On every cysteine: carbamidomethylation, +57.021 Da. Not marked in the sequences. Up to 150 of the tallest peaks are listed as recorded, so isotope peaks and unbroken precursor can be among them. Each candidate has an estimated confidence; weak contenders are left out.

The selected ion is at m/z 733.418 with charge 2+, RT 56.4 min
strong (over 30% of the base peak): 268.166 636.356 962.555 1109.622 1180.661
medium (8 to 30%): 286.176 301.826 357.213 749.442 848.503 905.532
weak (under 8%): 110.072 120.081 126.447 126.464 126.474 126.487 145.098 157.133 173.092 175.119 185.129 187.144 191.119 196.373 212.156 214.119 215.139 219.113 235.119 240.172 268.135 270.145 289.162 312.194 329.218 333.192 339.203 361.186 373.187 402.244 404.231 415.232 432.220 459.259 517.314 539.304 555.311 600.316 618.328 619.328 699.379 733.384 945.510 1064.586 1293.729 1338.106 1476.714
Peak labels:
ion	m/z
H immonium	110.072
F immonium	120.081
a2+	145.098
int. IA-CO	157.133
b2+	173.092
y1+	175.119
int. IA	185.129
int. TI-CO	187.144
int. AF-CO	191.119
int. GGV	214.119
int. TI	215.139
int. AF	219.113
int. PH	235.119
b3-H2O+	268.166
b3+	286.176
y2+	289.162
a4+	329.218
b4-H2O+	339.203
b4+	357.213
int. FGGV	361.186
y3+	402.244
y4+	539.304
y10++	555.311
b7-H2O+	600.316
b7+	618.328
y5-NH3+	619.328
y5+	636.356
b8-H2O+	699.379
y6+	749.442
y7+	848.503
y8+	905.532
y9+	962.555
b11+	1064.586
y10+	1109.622
y11+	1180.661
y12+	1293.729
Matches:
#1 ATIAFGGVLPHINR, 99%
Matched intensity: 90% | Precursor neutral mass: 1464.821 Da

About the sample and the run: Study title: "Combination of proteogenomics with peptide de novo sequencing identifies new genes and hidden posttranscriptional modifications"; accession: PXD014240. The sample originates from Sordaria macrospora. Conditions of this sample: strain: R19027 (wild type); genotype: wild type; genome: PRJNA391581; material: mycelium; time: 7 days; medium: BMM liquid medium; method: trypsin digestion, pH 8. Proteolysis: trypsin.